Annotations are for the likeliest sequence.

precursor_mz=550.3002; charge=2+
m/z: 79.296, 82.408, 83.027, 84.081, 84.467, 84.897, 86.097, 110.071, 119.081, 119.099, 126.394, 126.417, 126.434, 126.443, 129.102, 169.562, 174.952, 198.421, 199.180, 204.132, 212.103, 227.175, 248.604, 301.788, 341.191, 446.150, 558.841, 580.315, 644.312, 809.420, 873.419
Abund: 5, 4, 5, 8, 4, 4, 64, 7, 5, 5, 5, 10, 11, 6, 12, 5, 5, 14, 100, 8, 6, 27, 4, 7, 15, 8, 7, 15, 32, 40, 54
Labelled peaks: 204.132 is y2 +GK; 341.191 is y3 +H; 644.312 is y6 +GM[+15.9949]V; 873.419 is y8 +TQ; 227.175 is b2 +LI; 129.102 is y1-H2O; 580.315 is y6-CH4SO; 809.420 is y8-CH4SO; 199.180 is a2; 84.081 is immonium K-NH3; 86.097 is immonium L/I; 110.071 is immonium H
Proposed peptide: LITQGM[+15.9949]VHGK - probable, 90%
Modified residues: oxidation on M6; Calculated mass: 1098.5856 Da; Precursor mass error: +0.3 ppm; Bonds covered: 4 of 9; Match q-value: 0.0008; Organism: Sordaria macrospora; Neutral mass: 1098.586 Da

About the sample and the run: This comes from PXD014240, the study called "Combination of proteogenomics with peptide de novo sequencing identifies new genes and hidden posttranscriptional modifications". The sample was prepared from Sordaria macrospora. The sample: strain: R19027 (wild type); genotype: wild type; genome: PRJNA391581; material: mycelium; time: 7 days; medium: BMM liquid medium; method: trypsin digestion, pH 8. Proteolytic enzyme: trypsin.